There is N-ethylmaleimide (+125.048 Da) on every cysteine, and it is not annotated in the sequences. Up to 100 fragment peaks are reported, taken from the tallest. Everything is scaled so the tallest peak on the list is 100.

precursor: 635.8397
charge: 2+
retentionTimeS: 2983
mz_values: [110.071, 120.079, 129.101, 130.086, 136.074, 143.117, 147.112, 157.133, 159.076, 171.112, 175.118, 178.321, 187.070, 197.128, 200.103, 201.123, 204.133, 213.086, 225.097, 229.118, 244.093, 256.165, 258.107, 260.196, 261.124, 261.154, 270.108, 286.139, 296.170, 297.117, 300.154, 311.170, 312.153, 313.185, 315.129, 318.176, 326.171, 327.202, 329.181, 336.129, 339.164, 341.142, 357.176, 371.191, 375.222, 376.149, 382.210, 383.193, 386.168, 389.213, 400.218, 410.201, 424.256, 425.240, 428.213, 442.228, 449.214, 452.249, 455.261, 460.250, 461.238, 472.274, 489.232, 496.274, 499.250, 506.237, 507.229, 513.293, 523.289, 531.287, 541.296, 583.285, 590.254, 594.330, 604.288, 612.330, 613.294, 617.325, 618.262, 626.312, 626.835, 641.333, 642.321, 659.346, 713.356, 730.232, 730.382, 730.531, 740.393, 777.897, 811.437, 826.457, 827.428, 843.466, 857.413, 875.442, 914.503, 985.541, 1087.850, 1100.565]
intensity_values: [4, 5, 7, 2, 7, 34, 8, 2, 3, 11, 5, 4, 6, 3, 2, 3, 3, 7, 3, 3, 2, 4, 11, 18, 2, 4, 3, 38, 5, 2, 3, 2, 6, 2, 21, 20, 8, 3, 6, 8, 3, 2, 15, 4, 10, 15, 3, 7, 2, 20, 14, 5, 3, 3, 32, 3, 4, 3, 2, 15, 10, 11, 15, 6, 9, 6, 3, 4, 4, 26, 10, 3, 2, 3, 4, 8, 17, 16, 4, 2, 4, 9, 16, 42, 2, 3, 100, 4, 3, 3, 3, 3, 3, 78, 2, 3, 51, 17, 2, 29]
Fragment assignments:
129.101: y_1-H2O
130.086: y_1-NH3
143.117: a_2
147.112: y_1
159.076: internal DA-CO
171.112: b_2
187.070: internal DA
200.103: internal AQ
201.123: internal ID-CO
204.133: y_2
229.118: internal ID
256.165: internal AAL
258.107: internal DAA
261.154: y_3
286.139: b_3
300.154: internal IDA
313.185: internal LAQ
318.176: y_4
327.202: internal AALA
329.181: a_4
339.164: b_4-H2O
357.176: b_4
371.191: internal IDAA
389.213: y_5
400.218: a_5
410.201: b_5-H2O
428.213: b_5
460.250: y_6
523.289: b_6-H2O
531.287: y_7
541.296: b_6
612.330: b_7
626.835: parent-H2O(2+)
642.321: y_8-NH3
659.346: y_8
713.356: y_9-NH3
730.382: y_9
740.393: b_8
843.466: y_10
914.503: y_11
985.541: y_12
1100.565: y_13
Peptide: GIDAALAQAAAGGGK (confidence 99%)
Chemical formula: C53H91N17O19
Theoretical neutral mass: 1269.6677 Da
Mass error: -2.3 ppm
Bond coverage: 13 of 14
Protein's organism: Rhodotorula toruloides
Observed mass: 1269.665 Da
Residues whose order the peaks leave open: G1-I2

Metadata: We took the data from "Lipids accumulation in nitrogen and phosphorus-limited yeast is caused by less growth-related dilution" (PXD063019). Species listed for the study: Yarrowia lipolytica and Rhodotorula toruloides. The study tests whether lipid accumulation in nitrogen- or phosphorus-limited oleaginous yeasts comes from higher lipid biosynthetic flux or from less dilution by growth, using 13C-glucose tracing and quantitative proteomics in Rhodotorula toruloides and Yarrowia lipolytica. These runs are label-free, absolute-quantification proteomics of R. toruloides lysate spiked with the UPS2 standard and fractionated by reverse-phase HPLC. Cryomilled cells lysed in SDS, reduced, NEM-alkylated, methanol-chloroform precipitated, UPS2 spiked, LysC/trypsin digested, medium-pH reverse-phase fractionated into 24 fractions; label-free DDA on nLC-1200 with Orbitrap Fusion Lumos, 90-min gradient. Sample details: strain: IFO0880; material: cells; method: label-free data-dependent acquisition, Orbitrap Fusion Lumos. The peptides come from proteins digested with trypsin. The experiment used HCD for fragmentation.